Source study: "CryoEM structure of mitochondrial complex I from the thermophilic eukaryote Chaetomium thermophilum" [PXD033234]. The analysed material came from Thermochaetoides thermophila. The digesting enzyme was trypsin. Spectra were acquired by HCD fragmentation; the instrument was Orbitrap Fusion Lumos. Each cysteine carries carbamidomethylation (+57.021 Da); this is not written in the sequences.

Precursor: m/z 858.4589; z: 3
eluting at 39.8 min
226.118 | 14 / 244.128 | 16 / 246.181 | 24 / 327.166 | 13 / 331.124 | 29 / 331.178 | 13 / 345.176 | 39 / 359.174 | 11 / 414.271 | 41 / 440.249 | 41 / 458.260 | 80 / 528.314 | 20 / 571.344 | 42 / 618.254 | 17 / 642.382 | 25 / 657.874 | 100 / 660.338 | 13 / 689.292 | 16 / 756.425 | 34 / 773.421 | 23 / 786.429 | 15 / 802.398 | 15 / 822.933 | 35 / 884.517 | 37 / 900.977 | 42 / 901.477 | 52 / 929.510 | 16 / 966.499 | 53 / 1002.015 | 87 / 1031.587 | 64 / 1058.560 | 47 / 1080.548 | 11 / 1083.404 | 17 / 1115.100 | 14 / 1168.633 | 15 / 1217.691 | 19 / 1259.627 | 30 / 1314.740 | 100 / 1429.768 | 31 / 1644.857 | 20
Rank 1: TDKLLAMGVSQDPSVFKEVNPAVK
Match probability: 0.99
Mods: none
Elemental formula: C114H189N29O36S
Calculated monoisotopic mass: 2572.3571 Da
Mass error: -0.9 ppm
Intensity explained: 91%
Bond coverage: 16 of 23
From protein: Septin-like protein (CTHT_0032480, G0S572)
Protein positions: 473-496
Measured neutral mass: 2572.355 Da
Order not shown by the fragments: T1-D2, G8-V9, S10-Q11, S14-V15, E18-V19, P21-A22, V23-K24
Ions assigned: 244.128 -> internal DK, 246.181 -> y2+, 327.166 -> b3-H2O+, 331.124 -> internal SQD, 345.176 -> b3+, 359.174 -> internal AMGV, 414.271 -> y4+, 440.249 -> b4-H2O+, 458.260 -> b4+, 528.314 -> y5+, 571.344 -> b5+, 642.382 -> b6+, 657.874 -> y12++, 756.425 -> y7+, 773.421 -> b7+, 786.429 -> y22+++, 822.933 -> y15++, 884.517 -> y8+, 900.977 -> y17++, 901.477 -> y17++ isotope, 929.510 -> b9+, 966.499 -> y18++, 1002.015 -> y19++, 1031.587 -> y9+, 1058.560 -> y20++, 1080.548 -> b20++, 1115.100 -> y21++, 1217.691 -> y11+, 1259.627 -> b12+, 1314.740 -> y12+, 1429.768 -> y13+, 1644.857 -> y15+